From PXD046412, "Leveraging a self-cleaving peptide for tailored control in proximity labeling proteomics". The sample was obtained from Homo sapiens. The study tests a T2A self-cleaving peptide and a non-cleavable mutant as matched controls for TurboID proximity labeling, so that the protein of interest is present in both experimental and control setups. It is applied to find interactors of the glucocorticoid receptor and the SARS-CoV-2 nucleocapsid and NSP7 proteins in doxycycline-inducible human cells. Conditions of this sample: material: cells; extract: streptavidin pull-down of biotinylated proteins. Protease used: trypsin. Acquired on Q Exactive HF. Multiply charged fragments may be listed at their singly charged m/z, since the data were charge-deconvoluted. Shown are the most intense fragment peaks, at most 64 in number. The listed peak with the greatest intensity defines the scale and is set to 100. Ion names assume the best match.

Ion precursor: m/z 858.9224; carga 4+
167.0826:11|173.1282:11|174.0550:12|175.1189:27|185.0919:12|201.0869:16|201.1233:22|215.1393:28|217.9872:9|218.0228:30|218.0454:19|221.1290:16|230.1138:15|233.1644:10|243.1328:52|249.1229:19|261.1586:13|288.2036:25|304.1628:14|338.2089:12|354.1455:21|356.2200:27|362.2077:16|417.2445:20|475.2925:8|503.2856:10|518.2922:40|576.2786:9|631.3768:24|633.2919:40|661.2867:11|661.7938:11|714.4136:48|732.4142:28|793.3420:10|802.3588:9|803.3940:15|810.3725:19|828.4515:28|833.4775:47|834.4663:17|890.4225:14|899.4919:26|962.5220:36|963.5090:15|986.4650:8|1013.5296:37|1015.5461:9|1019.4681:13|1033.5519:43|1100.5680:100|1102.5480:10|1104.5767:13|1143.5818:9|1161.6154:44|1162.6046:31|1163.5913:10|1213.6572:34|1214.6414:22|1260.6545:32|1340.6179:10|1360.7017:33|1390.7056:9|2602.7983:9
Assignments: 175.1189 [y1]; 288.2036 [y2]; 417.2445 [y3]; 518.2922 [y4]; 631.3768 [y5]; 732.4142 [y6]; 833.4775 [y7]; 962.5220 [y8]; 1033.5519 [y9]; 1104.5767 [y10]; 1161.6154 [y11]; 1260.6545 [y12]; 354.1455 [b2]; 810.3725 [b6]; 714.4136 [y6-H2O]; 1015.5461 [y9-H2O]; 1143.5818 [y11-H2O]; 793.3420 [b6-NH3]
Best hit: YW(kyn)SQQIEESTTVVTTQSAEVGAAETTLTELR
Probability: 40%
Close rivals: another sequence or form (60%)